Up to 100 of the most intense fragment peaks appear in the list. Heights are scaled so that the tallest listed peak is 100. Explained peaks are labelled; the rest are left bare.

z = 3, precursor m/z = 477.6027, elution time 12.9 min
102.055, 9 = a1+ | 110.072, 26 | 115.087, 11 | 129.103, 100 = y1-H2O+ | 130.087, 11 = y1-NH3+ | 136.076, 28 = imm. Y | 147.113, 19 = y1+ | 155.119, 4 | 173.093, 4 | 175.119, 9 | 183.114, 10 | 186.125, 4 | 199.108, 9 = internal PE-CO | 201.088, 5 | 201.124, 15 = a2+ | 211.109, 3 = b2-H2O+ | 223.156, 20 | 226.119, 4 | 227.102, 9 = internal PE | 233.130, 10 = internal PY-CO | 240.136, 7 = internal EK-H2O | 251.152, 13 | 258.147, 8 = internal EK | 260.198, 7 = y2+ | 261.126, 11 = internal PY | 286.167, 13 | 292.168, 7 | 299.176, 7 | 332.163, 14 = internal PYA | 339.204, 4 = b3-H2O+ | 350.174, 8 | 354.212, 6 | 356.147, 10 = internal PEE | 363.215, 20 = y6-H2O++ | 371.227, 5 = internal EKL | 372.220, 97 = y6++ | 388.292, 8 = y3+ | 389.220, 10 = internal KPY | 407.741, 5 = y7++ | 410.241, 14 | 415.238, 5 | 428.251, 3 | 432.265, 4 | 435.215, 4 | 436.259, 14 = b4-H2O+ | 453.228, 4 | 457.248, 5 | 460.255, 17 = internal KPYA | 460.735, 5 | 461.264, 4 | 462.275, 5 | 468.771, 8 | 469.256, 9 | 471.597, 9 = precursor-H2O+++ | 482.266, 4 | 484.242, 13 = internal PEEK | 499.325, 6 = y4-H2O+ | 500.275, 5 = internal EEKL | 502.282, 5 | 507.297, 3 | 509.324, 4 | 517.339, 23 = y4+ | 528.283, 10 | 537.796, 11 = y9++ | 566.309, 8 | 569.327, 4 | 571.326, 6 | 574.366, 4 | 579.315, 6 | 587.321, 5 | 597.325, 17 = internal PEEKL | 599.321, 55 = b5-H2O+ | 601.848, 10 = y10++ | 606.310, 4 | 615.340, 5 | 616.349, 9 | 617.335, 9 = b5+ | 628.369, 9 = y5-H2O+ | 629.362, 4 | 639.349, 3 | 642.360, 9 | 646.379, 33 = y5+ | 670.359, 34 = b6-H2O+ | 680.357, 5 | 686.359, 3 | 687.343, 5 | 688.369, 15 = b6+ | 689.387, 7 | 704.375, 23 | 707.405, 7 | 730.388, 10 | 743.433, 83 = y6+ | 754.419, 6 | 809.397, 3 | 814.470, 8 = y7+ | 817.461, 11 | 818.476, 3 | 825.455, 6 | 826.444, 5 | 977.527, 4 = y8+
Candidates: {"EVKPYAPEEKLK": "99%"}
PTMs: none; Formula: C66H107N15O20; Calculated mass: 1429.7817 Da; Bond coverage: 10 of 11; Precursor neutral mass: 1429.786 Da

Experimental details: The biological source of the sample is Desulfofundulus sp. TPOSR. The study asks which enzymes a newly isolated thermophilic sulfate reducer uses to oxidise methanol, since its methyl transferase operon is incomplete. Cells were grown with sulfate and methanol, ethanol or lactate as electron donor, in medium with or without cobalt and vitamin B12, and whole-cell proteomes were compared by label-free quantification. Digest: trypsin. Run on Orbitrap Exploris 480, fragmented with HCD.